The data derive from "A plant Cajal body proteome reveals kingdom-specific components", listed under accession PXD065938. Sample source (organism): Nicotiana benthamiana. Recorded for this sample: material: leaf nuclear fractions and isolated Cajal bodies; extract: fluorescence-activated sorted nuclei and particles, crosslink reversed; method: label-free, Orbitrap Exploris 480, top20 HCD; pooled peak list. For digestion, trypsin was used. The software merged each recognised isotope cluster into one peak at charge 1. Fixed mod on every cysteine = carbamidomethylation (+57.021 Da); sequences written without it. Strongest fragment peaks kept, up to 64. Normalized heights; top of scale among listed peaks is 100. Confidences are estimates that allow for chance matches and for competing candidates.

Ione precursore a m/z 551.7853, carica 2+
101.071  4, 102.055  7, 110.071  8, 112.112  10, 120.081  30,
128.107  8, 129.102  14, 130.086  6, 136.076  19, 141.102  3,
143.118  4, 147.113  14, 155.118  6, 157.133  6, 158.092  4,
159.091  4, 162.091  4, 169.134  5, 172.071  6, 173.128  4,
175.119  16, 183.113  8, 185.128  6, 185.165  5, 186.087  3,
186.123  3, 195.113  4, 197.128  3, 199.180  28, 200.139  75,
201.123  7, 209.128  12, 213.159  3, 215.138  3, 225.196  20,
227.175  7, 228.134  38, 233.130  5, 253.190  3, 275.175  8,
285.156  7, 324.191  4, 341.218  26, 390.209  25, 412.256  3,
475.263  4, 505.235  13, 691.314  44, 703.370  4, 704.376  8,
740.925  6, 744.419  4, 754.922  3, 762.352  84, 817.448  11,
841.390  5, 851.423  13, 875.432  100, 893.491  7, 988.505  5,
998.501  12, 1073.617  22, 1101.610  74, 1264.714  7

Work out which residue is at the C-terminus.
Arginine (R).

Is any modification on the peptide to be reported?
None.

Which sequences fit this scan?
NLLAWDGASR
Reliability: firm

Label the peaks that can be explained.
| m/z | ion |
|---|---|
| 157.13 | internal LA-CO |
| 158.09 | y1-NH3 |
| 159.09 | W immonium |
| 175.12 | y1 |
| 185.13 | internal LA |
| 199.18 | internal LL-CO |
| 200.14 | a2 |
| 227.18 | internal LL |
| 228.13 | b2 |
| 324.19 | b3-NH3 |
| 341.22 | b3 |
| 390.21 | y4 |
| 412.26 | b4 |
| 505.24 | y5 |
| 691.31 | y6 |
| 762.35 | y7 |
| 875.43 | y8 |